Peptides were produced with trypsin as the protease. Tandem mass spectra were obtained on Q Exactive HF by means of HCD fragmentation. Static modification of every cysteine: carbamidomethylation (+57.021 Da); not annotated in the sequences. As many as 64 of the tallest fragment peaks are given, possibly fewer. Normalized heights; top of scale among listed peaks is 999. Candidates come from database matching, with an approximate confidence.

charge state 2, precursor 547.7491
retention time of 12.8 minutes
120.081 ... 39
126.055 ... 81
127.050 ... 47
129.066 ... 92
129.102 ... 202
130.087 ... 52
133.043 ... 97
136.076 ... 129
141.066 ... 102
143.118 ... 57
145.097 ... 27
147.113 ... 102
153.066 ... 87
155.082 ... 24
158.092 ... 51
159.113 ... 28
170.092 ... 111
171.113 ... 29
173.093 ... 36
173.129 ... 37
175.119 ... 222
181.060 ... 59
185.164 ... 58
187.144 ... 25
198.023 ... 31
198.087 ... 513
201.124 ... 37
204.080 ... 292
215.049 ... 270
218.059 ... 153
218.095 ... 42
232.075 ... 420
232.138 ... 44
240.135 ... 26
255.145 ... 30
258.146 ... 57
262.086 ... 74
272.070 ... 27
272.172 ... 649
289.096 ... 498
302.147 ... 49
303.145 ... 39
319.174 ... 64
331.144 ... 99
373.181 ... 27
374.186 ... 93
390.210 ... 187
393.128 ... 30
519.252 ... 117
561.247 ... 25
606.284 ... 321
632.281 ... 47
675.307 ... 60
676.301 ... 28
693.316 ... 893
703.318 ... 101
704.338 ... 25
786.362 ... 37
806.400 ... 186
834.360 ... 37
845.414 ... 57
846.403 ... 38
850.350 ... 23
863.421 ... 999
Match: ACGLSSEASGR
Conf.: 0.99
Modified residues: only the fixed ones
Molecular formula: C41H71N15O18S
Intensity explained: 59%
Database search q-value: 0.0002
Observed mass: 1093.484 Da
Order not fixed by the main ion series: A1-C2
Matched peaks:
| m/z | ion |
|---|---|
| 133.043 | C(cam) immonium |
| 143.118 | int. GL-CO |
| 158.092 | y1-NH3 |
| 171.113 | int. GL |
| 173.129 | int. LS-CO |
| 175.119 | y1 |
| 201.124 | int. LS |
| 204.080 | a2 |
| 218.059 | int. CG |
| 232.075 | b2 |
| 232.138 | y2 |
| 240.135 | int. GLS-H2O |
| 258.146 | int. GLS |
| 289.096 | b3 |
| 302.147 | y3-NH3 |
| 319.174 | y3 |
| 331.144 | int. CGL |
| 373.181 | y4-NH3 |
| 390.210 | y4 |
| 519.252 | y5 |
| 606.284 | y6 |
| 675.307 | y7-H2O |
| 693.316 | y7 |
| 806.400 | y8 |
| 845.414 | y9-H2O |
| 863.421 | y9 |